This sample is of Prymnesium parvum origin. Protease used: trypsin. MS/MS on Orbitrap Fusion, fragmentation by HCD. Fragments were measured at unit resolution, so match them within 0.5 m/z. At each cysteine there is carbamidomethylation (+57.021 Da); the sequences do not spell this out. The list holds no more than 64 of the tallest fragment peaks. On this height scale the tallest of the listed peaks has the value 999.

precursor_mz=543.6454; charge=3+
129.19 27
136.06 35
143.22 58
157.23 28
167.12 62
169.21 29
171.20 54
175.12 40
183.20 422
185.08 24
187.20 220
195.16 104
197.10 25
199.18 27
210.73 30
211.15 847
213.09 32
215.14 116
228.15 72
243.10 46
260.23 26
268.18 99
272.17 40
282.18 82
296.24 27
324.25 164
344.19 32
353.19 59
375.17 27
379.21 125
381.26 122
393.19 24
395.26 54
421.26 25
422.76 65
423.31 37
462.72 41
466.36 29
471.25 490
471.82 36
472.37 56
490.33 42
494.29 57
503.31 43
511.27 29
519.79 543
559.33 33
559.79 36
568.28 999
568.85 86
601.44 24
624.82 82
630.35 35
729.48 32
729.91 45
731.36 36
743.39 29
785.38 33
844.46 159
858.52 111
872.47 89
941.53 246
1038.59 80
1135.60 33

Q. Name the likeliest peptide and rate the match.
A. VAPLIPPPPTSMRPR [confident]

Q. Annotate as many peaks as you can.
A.
143.22 → a2
171.20 → b2
175.12 → y1
268.18 → b3
272.17 → y2
282.18 → y7+++
379.21 → y10+++
381.26 → b4
422.76 → y7++
466.36 → a5
471.25 → y8++
494.29 → b5
519.79 → y9++
559.33 → y4
568.28 → y10++
601.44 → b12++
624.82 → y11++
729.48 → y6-H2O
729.91 → y13++
844.46 → y7
941.53 → y8
1038.59 → y9
1135.60 → y10

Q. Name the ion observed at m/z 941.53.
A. For m/z 941.53, the assignment is y8: the last 8 residues (PPTSMRPR), charge 1+.

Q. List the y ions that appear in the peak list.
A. y1, y2, y4, y7, y8, y9, y10, y11 and y13.